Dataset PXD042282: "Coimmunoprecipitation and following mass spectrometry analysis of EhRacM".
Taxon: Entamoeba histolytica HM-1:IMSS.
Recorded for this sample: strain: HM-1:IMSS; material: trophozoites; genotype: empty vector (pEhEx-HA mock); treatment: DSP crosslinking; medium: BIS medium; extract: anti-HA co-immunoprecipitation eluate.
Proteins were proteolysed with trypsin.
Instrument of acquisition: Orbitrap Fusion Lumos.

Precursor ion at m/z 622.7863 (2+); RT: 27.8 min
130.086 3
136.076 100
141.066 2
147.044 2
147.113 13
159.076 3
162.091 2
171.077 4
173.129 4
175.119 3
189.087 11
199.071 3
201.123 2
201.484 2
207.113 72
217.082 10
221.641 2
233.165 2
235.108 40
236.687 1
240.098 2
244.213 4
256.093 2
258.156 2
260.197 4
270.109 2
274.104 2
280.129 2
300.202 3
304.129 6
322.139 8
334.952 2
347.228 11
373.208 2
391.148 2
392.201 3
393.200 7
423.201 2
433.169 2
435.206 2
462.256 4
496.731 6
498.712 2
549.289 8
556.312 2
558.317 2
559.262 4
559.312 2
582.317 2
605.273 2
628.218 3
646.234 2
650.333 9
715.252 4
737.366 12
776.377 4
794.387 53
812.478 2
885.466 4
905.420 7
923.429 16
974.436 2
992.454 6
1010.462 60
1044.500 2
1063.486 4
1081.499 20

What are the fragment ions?
- 147.113: y1
- 260.197: y2
- 347.228: y3
- 462.256: y4
- 549.289: y5
- 650.333: y6
- 737.366: y7
- 794.387: y8
- 923.429: y9
- 1010.462: y10
- 1081.499: y11
- 235.108: b2
- 322.139: b3
- 130.086: y1-NH3
- 776.377: y8-H2O
- 905.420: y9-H2O
- 992.454: y10-H2O
- 496.731: y10-H2O++
- 1063.486: y11-H2O
- 304.129: b3-H2O
- 433.169: b4-H2O
- 207.113: a2
- 141.066: internal AS-H2O
- 159.076: internal AS
- 171.077: internal ST-H2O
- 173.129: internal SL-CO
- 189.087: internal ST
- 199.071: internal SE-H2O
- 201.123: internal SL
- 217.082: internal SE
- 256.093: internal SEG-H2O
- 274.104: internal SEG
- 391.148: internal STSD
- 136.076: immonium Y

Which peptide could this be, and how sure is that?
1) YASEGSTSDSLK | 0.99

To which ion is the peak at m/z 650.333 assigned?
The ion observed at m/z 650.333 is y6. It represents the last 6 residues (TSDSLK), charge 1+.

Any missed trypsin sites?
Zero.

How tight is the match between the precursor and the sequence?
Calculated m/z: 622.7857; error: +1.0 ppm.